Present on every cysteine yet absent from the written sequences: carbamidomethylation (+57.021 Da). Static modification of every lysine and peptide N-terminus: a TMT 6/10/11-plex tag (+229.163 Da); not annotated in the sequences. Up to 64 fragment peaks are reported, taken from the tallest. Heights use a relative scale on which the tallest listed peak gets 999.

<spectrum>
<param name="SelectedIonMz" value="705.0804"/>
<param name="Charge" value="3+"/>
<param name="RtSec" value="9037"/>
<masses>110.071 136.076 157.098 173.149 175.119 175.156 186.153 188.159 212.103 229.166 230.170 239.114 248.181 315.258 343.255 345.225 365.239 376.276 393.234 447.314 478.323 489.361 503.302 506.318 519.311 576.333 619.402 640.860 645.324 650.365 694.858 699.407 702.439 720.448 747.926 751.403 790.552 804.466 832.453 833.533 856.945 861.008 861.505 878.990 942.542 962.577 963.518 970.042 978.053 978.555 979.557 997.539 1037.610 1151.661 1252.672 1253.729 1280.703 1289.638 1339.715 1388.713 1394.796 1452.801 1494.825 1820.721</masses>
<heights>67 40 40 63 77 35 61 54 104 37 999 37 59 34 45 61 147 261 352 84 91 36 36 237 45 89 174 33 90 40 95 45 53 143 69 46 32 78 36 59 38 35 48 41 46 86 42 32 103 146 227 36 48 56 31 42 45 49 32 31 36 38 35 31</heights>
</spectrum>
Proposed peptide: YILTLENSCGKK
Assignment confidence: 99%
Molecular formula: C86[13C]12H164N19[15N]3O26S
Calculated mass: 2112.2221 Da
Explained intensity: 60%
Bond coverage: 9 of 11
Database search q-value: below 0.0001
Protein: Titin (Ttn, A2ASS6)
Fragment ions: 136.076 -> imm Y, 230.170 -> whole tag, 365.239 -> a1, 376.276 -> y1, 393.234 -> b1, 478.323 -> a2, 506.318 -> b2, 519.311 -> y5²⁺, 576.333 -> y6²⁺, 619.402 -> b3, 640.860 -> y7²⁺, 699.407 -> p-NH3³⁺, 702.439 -> b4-H2O, 720.448 -> b4, 747.926 -> y9²⁺, 790.552 -> y3, 804.466 -> y10²⁺, 833.533 -> b5, 861.008 -> y11²⁺, 861.505 -> y11²⁺+i, 962.577 -> b6, 1037.610 -> y5, 1151.661 -> y6, 1280.703 -> y7, 1494.825 -> y9

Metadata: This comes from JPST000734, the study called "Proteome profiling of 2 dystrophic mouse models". Sample species: Mus musculus. Sample details: strain: C57BL/6 background; material: tibialis anterior muscle; health: mixed: healthy and Duchenne muscular dystrophy models; time: 16 weeks of age; multiplexed genotypes: wild type, mdx, mdx52 (3 mice each). Protease used: trypsin. Which instrument and fragmentation? Q Exactive and HCD.